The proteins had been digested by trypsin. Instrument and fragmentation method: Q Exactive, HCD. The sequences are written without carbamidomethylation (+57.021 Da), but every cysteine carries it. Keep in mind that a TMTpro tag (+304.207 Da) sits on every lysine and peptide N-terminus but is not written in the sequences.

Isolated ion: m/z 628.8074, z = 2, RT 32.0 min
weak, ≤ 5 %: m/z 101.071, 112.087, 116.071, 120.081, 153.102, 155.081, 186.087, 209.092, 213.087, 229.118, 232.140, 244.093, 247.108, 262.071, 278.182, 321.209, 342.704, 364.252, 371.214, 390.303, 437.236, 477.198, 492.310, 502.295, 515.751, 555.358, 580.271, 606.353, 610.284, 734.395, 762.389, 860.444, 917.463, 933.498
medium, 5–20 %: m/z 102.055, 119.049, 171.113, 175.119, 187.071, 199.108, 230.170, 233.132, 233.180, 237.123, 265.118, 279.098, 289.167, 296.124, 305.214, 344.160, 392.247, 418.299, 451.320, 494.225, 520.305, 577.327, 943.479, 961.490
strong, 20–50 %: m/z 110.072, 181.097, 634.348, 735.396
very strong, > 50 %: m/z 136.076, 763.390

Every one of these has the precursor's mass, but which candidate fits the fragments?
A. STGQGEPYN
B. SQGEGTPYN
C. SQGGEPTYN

C: SQGGEPTYN. Tally of matched b and y ions: 4 for A, 7 for B and 9 for C.

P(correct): 99%
Peak annotations:
ion	m/z
imm Y	136.076
b5	763.390
int. PT-H2O	181.097
a5	735.396
b4	634.348
int. PT-CO	171.113
y2	296.124
int. PT	199.108
b1	392.247
b7-H2O	943.479
imm E	102.055
b2	520.305
b3	577.327
y2-NH3	279.098
cleaved tag	305.214
int. TY-CO	237.123
y4	494.225
b7	961.490
int. TY	265.118
int. GE	187.071
y4-NH3	477.198
a2	492.310
a7	933.498
int. TY-H2O	247.108
imm Q	101.071
a4	606.353
b2-H2O	502.295
b6	860.444
a1	364.252
int. GGE	244.093
int. QG	186.087